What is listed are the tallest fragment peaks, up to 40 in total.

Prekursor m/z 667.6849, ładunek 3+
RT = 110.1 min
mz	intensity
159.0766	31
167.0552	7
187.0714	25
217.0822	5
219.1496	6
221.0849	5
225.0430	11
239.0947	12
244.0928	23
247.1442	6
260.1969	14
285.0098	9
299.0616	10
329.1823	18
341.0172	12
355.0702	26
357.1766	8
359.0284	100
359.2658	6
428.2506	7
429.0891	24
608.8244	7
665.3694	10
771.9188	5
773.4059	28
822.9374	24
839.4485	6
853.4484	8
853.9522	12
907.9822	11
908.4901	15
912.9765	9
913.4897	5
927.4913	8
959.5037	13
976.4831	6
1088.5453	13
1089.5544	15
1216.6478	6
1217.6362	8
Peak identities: y2 at 260.1969 | y3 at 359.2658 | y9 at 959.5037 | y10 at 1088.5453 | y11 at 1216.6478 | y11++ at 608.8244 | y12++ at 665.3694 | y14++ at 773.4059 | y15++ at 822.9374 | y17++ at 907.9822 | b2 at 187.0714 | b3 at 244.0928 | b4 at 357.1766 | a2 at 159.0766 | a4 at 329.1823 | LKEG internal at 428.2506 | y17++ M+1 at 908.4901 | y10 M+1 at 1089.5544
Possible peptides: {"GEGLVSELKEGEEGEVVLK": 0.99}
PTMs: none
Calculated monoisotopic mass: 2000.0314 Da
Precursor mass error: +0.8 ppm
Explained intensity: 48%
Backbone bonds with an ion: 10 of 18
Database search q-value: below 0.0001
From protein: Alanine--tRNA ligase (alaS, O67323)
Location: 470-488
Organism: Aquifex aeolicus
Order not fixed by the main ion series: G1-E2, S6-E7, G11-V16, L18-K19

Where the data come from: The sample under study is from Aquifex aeolicus. Experimental condition: strain: VF5; material: cells; medium: SME mineral medium with H2/CO2 and thiosulfate; time: late exponential phase; extract: soluble fraction. The protein sample was treated with trypsin for digestion. Instrument used: Q Exactive. Fragmentation used: HCD.